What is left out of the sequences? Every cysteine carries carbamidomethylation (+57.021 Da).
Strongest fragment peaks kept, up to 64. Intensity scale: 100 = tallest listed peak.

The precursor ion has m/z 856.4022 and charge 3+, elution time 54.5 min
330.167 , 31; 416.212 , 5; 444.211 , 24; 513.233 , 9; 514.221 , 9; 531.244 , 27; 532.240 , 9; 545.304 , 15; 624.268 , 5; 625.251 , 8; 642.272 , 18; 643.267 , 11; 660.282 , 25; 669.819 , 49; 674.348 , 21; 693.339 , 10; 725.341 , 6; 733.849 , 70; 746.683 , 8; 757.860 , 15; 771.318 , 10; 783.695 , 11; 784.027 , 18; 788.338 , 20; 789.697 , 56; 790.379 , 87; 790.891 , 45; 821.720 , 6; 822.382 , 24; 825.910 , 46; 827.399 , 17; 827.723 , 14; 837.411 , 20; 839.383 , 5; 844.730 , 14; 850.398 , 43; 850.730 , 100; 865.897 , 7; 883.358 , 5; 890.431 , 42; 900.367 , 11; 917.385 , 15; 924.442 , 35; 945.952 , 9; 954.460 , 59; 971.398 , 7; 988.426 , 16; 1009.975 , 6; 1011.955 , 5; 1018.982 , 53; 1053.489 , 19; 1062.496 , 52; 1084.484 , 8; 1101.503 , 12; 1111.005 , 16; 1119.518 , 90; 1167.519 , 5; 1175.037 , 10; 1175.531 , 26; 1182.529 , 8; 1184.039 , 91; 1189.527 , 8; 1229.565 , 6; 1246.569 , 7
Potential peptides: {"SLENSEQEAIQREESYEEQIR": "very strong, 99%"}
Chemical formula: C105H167N31O44
Calculated monoisotopic mass: 2566.1783 Da
Mass error: +2.5 ppm
Explained intensity: 81%
Measured neutral mass: 2566.185 Da
Order taken from the database: S1-L2, E18-R21
Fragment annotation:
- 850.73: parent-NH3(3+)
- 1184.04: y19(2+)
- 1119.52: y18(2+)
- 733.85: y11(2+)
- 954.46: y15(2+)
- 789.70: y19(3+)
- 1018.98: y16(2+)
- 1062.50: y17(2+)
- 669.82: y10(2+)
- 825.91: y13(2+)
- 850.40: parent-H2O(3+)
- 890.43: y14(2+)
- 924.44: y7
- 330.17: b3
- 531.24: b5
- 1175.53: y19-NH3(2+)
- 660.28: b6
- 444.21: b4
- 822.38: b14(2+)
- 674.35: y5
- 837.41: y6
- 788.34: b7
- 1053.49: y8
- 642.27: b6-H2O
- 1111.01: y18-NH3(2+)
- 988.43: b9
- 757.86: b13(2+)
- 917.39: b8
- 545.30: y4
- 1101.50: b10
- 900.37: b8-NH3
- 693.34: b12(2+)
- 1175.04: y19-H2O(2+)
- 771.32: b7-NH3
- 513.23: b5-H2O
- 945.95: y15-NH3(2+)
- 1182.53: y9
- 1084.48: b10-NH3
- 746.68: y18(3+)
- 971.40: b9-NH3
- 865.90: b15(2+)
- 1009.98: y16-H2O(2+)
- 1229.57: b11
- 725.34: y11-NH3(2+)
- 416.21: a4
- 1011.96: b17(2+)

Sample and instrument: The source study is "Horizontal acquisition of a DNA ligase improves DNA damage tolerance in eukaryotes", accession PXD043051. The sample is from Adineta vaga. Experimental condition: material: whole animal soluble protein extract. The protease used was trypsin. What were the spectra measured on? timsTOF Pro.